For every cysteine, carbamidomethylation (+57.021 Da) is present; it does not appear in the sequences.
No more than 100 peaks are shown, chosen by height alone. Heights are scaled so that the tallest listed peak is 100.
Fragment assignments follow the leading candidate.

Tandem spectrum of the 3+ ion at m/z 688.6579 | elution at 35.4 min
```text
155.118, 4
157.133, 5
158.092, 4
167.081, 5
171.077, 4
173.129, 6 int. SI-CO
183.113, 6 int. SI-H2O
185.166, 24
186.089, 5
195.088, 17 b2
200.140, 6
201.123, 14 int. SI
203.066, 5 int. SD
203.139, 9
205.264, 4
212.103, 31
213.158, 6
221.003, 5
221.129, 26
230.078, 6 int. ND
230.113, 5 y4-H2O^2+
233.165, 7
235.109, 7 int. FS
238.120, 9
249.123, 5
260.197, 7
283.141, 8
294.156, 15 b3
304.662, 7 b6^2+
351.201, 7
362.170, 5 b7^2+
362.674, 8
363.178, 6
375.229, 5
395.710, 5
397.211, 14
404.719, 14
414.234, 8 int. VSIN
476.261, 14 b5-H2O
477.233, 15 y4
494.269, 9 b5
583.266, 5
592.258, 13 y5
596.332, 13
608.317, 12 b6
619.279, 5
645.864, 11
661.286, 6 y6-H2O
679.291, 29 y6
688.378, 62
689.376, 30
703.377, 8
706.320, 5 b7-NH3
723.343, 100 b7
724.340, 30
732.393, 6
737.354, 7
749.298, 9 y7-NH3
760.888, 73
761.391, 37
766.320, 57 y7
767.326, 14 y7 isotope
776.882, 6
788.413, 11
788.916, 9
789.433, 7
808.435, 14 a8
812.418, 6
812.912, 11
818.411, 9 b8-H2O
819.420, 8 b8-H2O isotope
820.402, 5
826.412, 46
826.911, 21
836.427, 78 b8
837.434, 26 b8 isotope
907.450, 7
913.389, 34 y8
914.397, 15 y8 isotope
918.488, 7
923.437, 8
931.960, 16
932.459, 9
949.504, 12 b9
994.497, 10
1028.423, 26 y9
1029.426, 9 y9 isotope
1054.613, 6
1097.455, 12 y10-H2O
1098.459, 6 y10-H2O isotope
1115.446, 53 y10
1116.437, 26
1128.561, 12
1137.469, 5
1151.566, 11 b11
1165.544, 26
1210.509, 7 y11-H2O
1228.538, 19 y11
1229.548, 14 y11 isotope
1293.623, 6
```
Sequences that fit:
* GHVSINDILSDFSSDDNTK (confidence 0.99)
Modified residues: none | Calculated mass: 2062.9443 Da | Matched intensity: 49% | Bond coverage: 13 of 18 | Neutral mass: 2062.952 Da

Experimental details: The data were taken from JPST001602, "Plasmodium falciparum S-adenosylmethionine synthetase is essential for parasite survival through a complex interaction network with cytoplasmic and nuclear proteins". The protease here was trypsin. Fragmentation method: HCD.